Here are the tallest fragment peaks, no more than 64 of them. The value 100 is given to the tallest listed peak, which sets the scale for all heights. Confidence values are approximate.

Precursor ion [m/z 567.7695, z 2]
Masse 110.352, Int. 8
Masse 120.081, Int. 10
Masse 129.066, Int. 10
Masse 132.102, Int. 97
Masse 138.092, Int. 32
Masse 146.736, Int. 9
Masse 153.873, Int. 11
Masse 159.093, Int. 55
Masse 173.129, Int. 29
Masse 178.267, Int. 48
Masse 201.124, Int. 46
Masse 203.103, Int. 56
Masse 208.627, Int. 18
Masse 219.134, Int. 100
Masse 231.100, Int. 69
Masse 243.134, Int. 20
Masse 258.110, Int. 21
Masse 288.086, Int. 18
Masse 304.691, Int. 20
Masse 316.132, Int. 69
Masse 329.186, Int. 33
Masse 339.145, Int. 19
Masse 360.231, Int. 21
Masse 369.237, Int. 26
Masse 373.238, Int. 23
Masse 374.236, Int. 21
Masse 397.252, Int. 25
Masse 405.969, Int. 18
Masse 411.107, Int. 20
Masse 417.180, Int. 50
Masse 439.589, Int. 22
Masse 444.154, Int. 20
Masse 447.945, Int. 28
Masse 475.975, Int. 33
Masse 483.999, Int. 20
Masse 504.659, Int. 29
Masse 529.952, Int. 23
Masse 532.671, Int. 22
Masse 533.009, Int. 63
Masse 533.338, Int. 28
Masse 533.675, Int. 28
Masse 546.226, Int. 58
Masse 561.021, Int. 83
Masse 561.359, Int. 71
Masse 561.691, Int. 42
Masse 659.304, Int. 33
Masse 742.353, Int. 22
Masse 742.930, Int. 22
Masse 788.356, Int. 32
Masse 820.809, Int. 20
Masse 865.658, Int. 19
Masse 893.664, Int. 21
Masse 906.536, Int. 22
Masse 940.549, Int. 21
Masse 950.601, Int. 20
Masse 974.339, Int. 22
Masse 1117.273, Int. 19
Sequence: TEWELEQSL, probability 99%
Mods: none | Formula: C50H75N11O19 | Theoretical neutral mass: 1133.5241 Da | Explained intensity: 34% | Backbone bonds with an ion: 7 of 8 | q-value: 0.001 | Stretches of unproven order: T1-E2
Explained peaks: y1 (132.102), y2 (219.134), b2 (231.100), b3 (417.180), b4 (546.226), b5 (659.304), b6 (788.356), y2-H2O (201.124), y3-H2O (329.186), a2 (203.103), imm. W (159.093)

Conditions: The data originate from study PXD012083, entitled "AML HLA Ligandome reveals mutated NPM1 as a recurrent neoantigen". The sample was obtained from Homo sapiens. Conditions of this sample: clinical group: acute myeloid leukemia; extract: HLA-bound peptides (immunoprecipitation). No protease digestion was performed before the peptides were measured. Fragmented by HCD.